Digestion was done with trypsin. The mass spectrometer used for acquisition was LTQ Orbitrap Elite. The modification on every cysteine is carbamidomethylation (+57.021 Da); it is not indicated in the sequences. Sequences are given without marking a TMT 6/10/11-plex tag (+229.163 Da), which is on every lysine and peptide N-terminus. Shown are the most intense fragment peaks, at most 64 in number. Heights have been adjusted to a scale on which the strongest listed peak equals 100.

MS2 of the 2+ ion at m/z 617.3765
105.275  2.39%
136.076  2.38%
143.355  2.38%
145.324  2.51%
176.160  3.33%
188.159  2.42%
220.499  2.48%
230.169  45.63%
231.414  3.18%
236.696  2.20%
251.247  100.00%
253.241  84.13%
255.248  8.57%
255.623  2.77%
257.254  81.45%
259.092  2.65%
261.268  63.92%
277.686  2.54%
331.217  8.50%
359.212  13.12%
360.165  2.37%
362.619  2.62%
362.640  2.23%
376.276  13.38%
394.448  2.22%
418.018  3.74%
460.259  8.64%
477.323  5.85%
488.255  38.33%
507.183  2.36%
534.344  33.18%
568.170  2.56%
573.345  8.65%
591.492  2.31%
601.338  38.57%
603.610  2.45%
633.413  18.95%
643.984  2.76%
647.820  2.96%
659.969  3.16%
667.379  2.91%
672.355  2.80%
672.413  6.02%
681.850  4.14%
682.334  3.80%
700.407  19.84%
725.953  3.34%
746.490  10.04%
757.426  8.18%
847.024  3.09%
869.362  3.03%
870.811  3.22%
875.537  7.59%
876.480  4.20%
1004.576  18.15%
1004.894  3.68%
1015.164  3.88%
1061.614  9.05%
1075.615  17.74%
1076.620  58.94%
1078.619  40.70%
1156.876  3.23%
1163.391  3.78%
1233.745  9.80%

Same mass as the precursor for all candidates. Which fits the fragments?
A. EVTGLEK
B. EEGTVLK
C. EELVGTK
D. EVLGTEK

Option C, EELVGTK.

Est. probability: 99%
Peak identities:
mz,ion
230.169,whole tag
331.217,a1
359.212,b1
376.276,y1
460.259,a2
477.323,y2
488.255,b2
534.344,y3
573.345,a3
601.338,b3
633.413,y4
672.413,a4
700.407,b4
746.490,y5
757.426,b5
875.537,y6
1233.745,parent